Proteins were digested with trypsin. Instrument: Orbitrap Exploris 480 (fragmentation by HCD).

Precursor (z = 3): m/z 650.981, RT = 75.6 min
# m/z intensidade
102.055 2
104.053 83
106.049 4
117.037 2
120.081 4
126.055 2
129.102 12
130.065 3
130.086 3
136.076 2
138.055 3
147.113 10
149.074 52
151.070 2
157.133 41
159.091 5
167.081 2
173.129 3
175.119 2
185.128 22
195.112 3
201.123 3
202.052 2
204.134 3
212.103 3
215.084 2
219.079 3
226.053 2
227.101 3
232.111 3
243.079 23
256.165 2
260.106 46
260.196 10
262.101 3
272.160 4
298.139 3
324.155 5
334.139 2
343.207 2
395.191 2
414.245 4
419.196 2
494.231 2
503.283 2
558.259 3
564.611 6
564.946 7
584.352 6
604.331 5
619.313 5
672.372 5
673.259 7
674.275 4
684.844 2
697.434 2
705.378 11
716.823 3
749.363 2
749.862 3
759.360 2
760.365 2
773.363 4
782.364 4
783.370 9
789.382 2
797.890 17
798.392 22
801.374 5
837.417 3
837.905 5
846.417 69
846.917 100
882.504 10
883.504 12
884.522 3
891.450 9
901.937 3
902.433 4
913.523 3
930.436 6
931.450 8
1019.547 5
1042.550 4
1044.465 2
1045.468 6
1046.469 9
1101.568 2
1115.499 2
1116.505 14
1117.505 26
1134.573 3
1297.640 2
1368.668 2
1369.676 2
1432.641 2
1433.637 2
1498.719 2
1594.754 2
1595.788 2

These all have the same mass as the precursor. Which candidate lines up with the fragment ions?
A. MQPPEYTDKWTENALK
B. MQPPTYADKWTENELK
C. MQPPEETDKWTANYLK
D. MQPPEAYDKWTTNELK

D
In terms of matched b and y ions, the counts are 9 for A, 8 for B, 9 for C and 16 for D.

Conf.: very strong
Peaks accounted for: 846.92: y14^2 13C, 104.05: imm M, 846.42: y14^2, 260.11: b2, 243.08: b2-NH3, 798.39: y13^2 13C, 797.89: y13^2, 129.10: y1-H2O, 705.38: y6, 260.20: y2, 147.11: y1, 891.45: y7, 564.95: y14^3 13C, 564.61: y14^3, 837.91: y14-NH3^2, 1019.55: y8, 159.09: imm W, 324.16: int(PPE), 604.33: y5, 902.43: y15-NH3^2 13C, 837.42: y14-H2O^2, 232.11: a2, 130.09: y1-NH3, 901.94: y15-NH3^2, 298.14: int(PEA), 558.26: int(PPEAY), 1134.57: y9, 749.86: y12^2 13C, 1369.68: y11 13C, 503.28: y4, 395.19: int(PPEA), 749.36: y12^2, 136.08: imm Y, 102.06: imm E, 1297.64: y10, 1594.75: y13, 684.84: y11^2, 1368.67: y11, 789.38: y13-NH3^2
Probable co-eluting peptide: AIADFYNSDVGK/2 at m/z 650.31, with 185.13: b2, 204.13: y2, 256.17: b3, 782.36: y7, 1044.47: y9, 1115.50: y10